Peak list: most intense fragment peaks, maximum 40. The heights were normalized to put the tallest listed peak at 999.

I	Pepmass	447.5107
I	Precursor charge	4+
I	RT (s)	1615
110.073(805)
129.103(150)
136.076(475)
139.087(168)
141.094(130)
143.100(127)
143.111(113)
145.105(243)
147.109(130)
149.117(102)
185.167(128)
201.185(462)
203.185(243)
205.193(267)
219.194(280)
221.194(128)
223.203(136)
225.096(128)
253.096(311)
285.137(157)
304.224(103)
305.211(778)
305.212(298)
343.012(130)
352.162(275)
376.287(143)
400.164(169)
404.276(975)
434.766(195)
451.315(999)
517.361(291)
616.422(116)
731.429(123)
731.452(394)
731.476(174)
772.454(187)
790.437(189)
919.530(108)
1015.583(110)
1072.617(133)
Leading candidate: [iTRAQ8plex]-VLVDHFGYTK[iTRAQ8plex] - 99%
Modifications: an iTRAQ 8-plex tag on the N-terminus and an iTRAQ 8-plex tag on K10
Formula: C70[13C]14H131N19[15N]2O21
Error: -5.7 ppm
Share of listed intensity explained: 57%
Cleavages seen: 8 of 9
Protein match: Vitellogenin domain-containing protein (APOB, A0ABI7X5H2)
Position in protein: 728-737
Precursor neutral mass: 1786.014 Da
Residues whose order the peaks leave open: Y8-T9
Peak annotations: 451.315: y1, 404.276: b1, 110.073: H immonium, 305.211: whole tag, 136.076: Y immonium, 731.452: b4, 517.361: b2, 352.162: VDH internal, 434.766: b5 2+, 772.454: y4, 376.287: a1, 1072.617: b7, 616.422: b3, 1015.583: b6, 919.530: y5

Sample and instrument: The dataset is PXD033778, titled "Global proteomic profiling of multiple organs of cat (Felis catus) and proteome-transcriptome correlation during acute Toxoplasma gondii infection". Sample from Felis catus. The digestion used trypsin. The peptides were measured on TripleTOF 5600.